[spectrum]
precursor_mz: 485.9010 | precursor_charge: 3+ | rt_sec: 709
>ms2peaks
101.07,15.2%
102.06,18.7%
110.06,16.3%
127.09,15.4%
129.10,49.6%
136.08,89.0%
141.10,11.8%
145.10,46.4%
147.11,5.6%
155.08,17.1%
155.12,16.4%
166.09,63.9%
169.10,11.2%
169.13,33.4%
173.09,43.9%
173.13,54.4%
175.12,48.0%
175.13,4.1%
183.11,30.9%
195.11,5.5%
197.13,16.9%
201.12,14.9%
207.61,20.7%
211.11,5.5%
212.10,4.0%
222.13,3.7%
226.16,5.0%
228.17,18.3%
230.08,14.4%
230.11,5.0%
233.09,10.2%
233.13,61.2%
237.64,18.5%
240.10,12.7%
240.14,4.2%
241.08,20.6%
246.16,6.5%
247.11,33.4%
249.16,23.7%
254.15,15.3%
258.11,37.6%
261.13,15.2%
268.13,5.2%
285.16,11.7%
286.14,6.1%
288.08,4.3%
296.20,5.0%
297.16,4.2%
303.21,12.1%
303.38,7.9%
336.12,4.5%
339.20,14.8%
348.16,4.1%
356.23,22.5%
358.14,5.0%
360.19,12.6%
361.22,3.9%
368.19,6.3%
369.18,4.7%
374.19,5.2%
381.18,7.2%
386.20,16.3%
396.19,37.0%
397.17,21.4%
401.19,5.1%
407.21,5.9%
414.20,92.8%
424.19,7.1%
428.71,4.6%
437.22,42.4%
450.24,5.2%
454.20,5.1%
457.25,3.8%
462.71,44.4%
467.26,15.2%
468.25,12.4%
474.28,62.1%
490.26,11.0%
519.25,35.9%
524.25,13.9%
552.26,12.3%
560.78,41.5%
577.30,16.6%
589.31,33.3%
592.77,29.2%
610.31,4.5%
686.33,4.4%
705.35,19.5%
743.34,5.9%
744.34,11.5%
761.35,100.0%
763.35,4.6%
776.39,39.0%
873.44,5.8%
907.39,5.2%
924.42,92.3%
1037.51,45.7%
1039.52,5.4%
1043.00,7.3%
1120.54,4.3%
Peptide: ATVM[Oxidation]LYD[Carbamidomethyl]DGNKR (prob. 90%)
Modified residues: oxidation on M4 and carbamidomethylation on D7
Error: -0.8 ppm
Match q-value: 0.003
Protein: Vasodilator-stimulated phosphoprotein (VASP, P50552)
Residues: 11-22
Neutral mass: 1454.681 Da
Stretches of unproven order: A1-T2, G9-N10
Fragment assignments: 136.08 is Y immonium, 145.10 is a_2, 155.08 is b_2-18, 173.09 is b_2, 175.12 is y_1, 237.64 is y_4(2+), 254.15 is b_3-18, 303.21 is y_2, 348.16 is int(TVM[Oxidation]), 360.19 is int(VM[Oxidation]L), 381.18 is y_6(2+), 401.19 is b_4-18, 424.19 is int(M[Oxidation]LY), 454.20 is y_7-17(2+), 457.25 is y_4-17, 462.71 is y_7(2+), 474.28 is y_4, 519.25 is y_8(2+), 560.78 is y_9-64(2+), 589.31 is y_5, 592.77 is y_9(2+), 743.34 is y_6-18, 744.34 is y_6-17, 761.35 is y_6, 907.39 is y_7-17, 924.42 is y_7, 1037.51 is y_8, 1120.54 is y_9-64

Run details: Organism(s): Homo sapiens. Myc-VASP immunoprecipitated from HEK293 cells, SDS-PAGE band excised, reduced, alkylated, in-gel digested with ArgC or trypsin, C18 desalted; Easy nLC 1200 with PepMap C18, 45 min gradient, Q Exactive HF DDA top15 HCD. Experimental condition: strain: HEK293; material: immunoprecipitated Myc-VASP gel band; genotype: overexpression of Myc-tagged human VASP; treatment: MG-132; dose: 10 µM; time: 1 h; extract: Myc immunoprecipitation. The protein sample was treated with trypsin for digestion. The fragmentation method was HCD, and the measurements were made on Q Exactive HF.